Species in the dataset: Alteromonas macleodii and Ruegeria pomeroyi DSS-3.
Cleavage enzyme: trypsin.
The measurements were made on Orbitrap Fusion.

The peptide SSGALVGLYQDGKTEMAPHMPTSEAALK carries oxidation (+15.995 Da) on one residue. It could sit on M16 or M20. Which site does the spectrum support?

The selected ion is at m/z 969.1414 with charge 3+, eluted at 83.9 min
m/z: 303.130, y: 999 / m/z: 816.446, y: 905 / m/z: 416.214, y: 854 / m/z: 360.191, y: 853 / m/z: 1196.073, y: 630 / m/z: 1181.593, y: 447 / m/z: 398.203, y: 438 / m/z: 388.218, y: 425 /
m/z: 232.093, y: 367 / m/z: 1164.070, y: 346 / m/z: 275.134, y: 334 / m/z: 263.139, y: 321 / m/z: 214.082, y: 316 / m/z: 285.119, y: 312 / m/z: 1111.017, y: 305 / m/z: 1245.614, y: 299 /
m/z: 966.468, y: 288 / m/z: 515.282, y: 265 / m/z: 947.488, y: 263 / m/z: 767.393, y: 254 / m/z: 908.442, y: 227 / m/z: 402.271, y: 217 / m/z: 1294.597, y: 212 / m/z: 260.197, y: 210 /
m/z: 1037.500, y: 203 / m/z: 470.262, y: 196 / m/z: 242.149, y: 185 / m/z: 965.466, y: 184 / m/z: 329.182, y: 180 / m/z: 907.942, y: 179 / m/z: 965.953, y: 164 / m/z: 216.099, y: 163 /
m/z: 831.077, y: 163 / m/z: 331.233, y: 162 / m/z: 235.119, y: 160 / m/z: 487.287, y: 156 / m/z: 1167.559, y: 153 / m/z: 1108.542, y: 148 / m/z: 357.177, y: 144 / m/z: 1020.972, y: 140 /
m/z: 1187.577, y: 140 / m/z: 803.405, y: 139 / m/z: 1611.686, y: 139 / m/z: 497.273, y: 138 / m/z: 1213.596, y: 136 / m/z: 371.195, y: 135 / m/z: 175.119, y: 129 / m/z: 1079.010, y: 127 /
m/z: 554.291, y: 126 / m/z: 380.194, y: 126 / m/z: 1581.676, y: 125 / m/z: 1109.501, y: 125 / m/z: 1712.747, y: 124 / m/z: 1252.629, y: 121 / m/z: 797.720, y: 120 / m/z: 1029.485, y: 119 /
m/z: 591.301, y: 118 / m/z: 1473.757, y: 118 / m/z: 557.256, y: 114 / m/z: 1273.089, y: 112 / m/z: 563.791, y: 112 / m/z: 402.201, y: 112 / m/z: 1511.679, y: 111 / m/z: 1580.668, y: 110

ion(s): y9 at 947.488, y11 at 1181.593 and y12 at 1252.629 | fits: M16 | does not fit: M20. It is on M16, making the peptide SSGALVGLYQDGKTEM[Oxidation]APHMPTSEAALK.

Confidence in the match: almost certain
Marked peaks:
y2 +LK: 260.197
y3 +A: 331.233
y4 +A: 402.271
y8: 816.446
y9 +M: 947.488
y11 +PH: 1181.593
y11^2: 591.301
y12 +A: 1252.629
y17^2: 907.942
y19^2 +QD: 1029.485
y20^2 +Y: 1111.017
y21^2 +L: 1167.559
y22^2 +G: 1196.073
y23^2 +V: 1245.614
b3 +SSG: 232.093
b4 +A: 303.130
b5 +L: 416.214
b6 +V: 515.282
y14-NH3: 1511.679
y19-NH3^2: 1020.972
y22-CH4SO^2: 1164.070
b3-H2O: 214.082
b4-H2O: 285.119
b5-H2O: 398.203
b6-H2O: 497.273
b7-H2O: 554.291
a4: 275.134
a5: 388.218
a6: 487.287
int. SGA: 216.099
int. PH: 235.119
int. GAL: 242.149
int. SGAL: 329.182
int. DGKT: 402.201
int. PTSEAA: 557.256
y17^2 M+1: 908.442
Likely interfering peptide: YPQSSVQVIGHTDSDGEAAYNQGLSER (3+), giving y1 175.119, y7 803.405, y8 966.468, y9 1037.500, y10 1108.542, y12 1294.597, y15 1611.686, y16 1712.747